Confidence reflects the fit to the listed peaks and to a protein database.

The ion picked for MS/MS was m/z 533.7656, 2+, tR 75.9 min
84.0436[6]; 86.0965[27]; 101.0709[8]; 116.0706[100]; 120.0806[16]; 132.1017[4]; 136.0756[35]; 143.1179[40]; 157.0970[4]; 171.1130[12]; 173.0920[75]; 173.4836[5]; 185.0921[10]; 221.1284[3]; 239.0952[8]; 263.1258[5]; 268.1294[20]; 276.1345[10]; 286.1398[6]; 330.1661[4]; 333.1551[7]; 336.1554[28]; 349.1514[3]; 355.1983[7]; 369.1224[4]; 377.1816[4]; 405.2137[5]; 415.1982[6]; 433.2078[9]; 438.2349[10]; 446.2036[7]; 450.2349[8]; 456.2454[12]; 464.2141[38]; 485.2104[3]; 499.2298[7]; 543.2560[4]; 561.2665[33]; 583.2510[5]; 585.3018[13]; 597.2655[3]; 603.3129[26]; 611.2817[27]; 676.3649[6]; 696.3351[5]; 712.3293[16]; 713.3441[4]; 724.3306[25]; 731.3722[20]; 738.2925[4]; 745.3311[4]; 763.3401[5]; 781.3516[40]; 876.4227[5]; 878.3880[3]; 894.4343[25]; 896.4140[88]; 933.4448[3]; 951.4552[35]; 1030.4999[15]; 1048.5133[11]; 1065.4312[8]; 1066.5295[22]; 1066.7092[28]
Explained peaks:
84.0436	imm. Q-NH3
86.0965	imm. L/I
101.0709	imm. Q
116.0706	y(1)
120.0806	imm. F
136.0756	imm. Y
143.1179	a(2)
157.0970	internal PS-CO
171.1130	b(2)
173.0920	y(2)
185.0921	internal PS
268.1294	internal PST-H2O
276.1345	internal FQ
286.1398	internal PST
336.1554	y(3)
349.1514	internal QYG
355.1983	b(4)
377.1816	internal TFQ
433.2078	internal PSTF
438.2349	b(5)-H2O
446.2036	y(4)-H2O
456.2454	b(5)
464.2141	y(4)
561.2665	internal PSTFQ
585.3018	b(6)-H2O
603.3129	b(6)
611.2817	y(5)
712.3293	y(6)
724.3306	internal PSTFQY
731.3722	b(7)
781.3516	y(7)-H2O
876.4227	b(8)-H2O
894.4343	b(8)
896.4140	y(8)
933.4448	b(9)-H2O
951.4552	b(9)
Possible identities:
#1 GLPSTFQYGP [99%]
Modifications: none | Mass error: +3.3 ppm | Intensity explained: 81% | Bond coverage: 7 of 9 | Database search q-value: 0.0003 | Protein match: Ubiquitin-associated protein 2-like (UBAP2L, Q14157) | Observed mass: 1065.517 Da | Residues the ladder does not order: G1-L2, P3-S4

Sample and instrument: Sample origin: Homo sapiens. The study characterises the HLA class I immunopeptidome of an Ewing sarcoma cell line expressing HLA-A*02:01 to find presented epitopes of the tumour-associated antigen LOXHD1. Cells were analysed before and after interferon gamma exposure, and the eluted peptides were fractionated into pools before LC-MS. Conditions of this sample: run type: fraction series; strain: SK-N-MC expressing HLA-A*02:01; material: cells; health: Ewing sarcoma; treatment: untreated; extract: HLA class I peptides (bb7.2 immunoprecipitation); fraction: 1. No digest: the peptides were measured without adding a protease. Instrument = Orbitrap Fusion.